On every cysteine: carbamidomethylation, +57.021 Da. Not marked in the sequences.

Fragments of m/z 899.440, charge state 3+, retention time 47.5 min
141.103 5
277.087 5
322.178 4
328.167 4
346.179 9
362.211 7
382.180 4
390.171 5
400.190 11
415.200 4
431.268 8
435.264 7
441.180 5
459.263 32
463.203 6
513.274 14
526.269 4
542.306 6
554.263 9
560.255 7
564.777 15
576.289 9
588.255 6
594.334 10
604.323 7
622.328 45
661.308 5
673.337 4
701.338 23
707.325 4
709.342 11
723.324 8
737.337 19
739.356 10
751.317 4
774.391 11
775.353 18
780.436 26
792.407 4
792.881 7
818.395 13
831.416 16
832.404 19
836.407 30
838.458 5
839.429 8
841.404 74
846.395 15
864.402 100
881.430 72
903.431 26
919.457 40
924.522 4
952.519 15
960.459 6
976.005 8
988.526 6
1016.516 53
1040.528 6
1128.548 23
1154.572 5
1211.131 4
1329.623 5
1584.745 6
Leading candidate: (+43.01)-KMELDLELPPGTGGSPAEGGGSGGGGGLR
Certainty: highly likely
Could also be: none
Modified residues: carbamylation on the N-terminus; Molecular formula: C111H182N34O42S; Explained intensity: 19%; Measured neutral mass: 2695.298 Da
Peak identities: 841.404 = y21(2+) | 1128.548 = y14 | 832.404 = y21-H2O(2+) | 831.416 = y11 | 564.777 = y14(2+) | 774.391 = y10 | 792.881 = y20(2+) | 1584.745 = y20 | 960.459 = y12 | 1329.623 = y17 | 707.325 = y18-NH3(2+)

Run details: The sample material stems from Homo sapiens. Dissociation method: HCD.